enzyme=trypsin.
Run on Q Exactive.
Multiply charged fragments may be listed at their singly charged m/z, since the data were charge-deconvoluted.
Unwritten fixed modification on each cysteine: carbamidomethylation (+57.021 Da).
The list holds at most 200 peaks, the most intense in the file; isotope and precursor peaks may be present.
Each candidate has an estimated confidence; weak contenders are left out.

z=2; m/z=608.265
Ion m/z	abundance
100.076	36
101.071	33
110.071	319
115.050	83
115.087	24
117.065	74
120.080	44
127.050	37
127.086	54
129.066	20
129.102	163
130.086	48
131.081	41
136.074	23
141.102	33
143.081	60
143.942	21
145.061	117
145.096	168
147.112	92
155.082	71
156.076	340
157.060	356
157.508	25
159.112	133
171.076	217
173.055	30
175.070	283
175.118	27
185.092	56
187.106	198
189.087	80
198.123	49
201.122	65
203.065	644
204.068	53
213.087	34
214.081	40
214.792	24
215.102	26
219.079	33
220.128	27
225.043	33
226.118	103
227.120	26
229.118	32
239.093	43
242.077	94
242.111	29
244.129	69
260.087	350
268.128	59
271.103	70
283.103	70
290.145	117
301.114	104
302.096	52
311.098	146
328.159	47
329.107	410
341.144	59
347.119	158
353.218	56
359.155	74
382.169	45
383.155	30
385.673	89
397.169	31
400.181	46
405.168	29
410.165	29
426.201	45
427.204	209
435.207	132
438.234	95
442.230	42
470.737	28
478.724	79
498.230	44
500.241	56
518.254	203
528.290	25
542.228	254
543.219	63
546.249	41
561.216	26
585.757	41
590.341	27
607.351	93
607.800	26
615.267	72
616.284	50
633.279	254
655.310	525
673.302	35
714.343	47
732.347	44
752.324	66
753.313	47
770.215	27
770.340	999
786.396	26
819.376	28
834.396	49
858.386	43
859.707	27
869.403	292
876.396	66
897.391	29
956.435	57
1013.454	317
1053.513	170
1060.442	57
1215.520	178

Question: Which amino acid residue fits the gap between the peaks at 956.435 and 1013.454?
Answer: The spacing of 57.019 matches glycine (G), whose residue mass is 57.021.

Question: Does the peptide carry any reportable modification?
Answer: The answer is no.

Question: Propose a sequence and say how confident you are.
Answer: SDGSVDIDRDH (99%)

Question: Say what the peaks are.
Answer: 770.340 -> y6; 203.065 -> b2; 655.310 -> y5; 329.107 -> b4-H2O; 260.087 -> b3; 156.076 -> y1; 110.071 -> imm H; 1013.454 -> y9; 869.403 -> y7; 175.070 -> a2; 542.228 -> y4; 427.204 -> y3; 187.106 -> int SV; 1215.520 -> precursor; 347.119 -> b4; 159.112 -> int SV-CO; 435.207 -> y7(2+); 145.061 -> int GS; 226.118 -> int GSV-H2O; 242.077 -> b3-H2O; 385.673 -> y6(2+); 478.724 -> y8(2+); 117.065 -> int GS-CO; 359.155 -> int DGSV; 271.103 -> y2; 244.129 -> int GSV; 752.324 -> y6-H2O; 201.122 -> int DI-CO; 1060.442 -> b10; 956.435 -> y8; 500.241 -> int DIDR; 204.068 -> b2 iso1; 753.313 -> y6-NH3; 328.159 -> y5(2+); 426.201 -> y7-H2O(2+); 498.230 -> y9-H2O(2+); 127.050 -> int GS-H2O; 229.118 -> int DI; 173.055 -> int DG; 561.216 -> b6; 215.102 -> int VD; 227.120 -> int GSV-H2O iso1

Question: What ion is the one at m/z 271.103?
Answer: m/z 271.103 = y2; the last 2 residues (DH), charge 1+.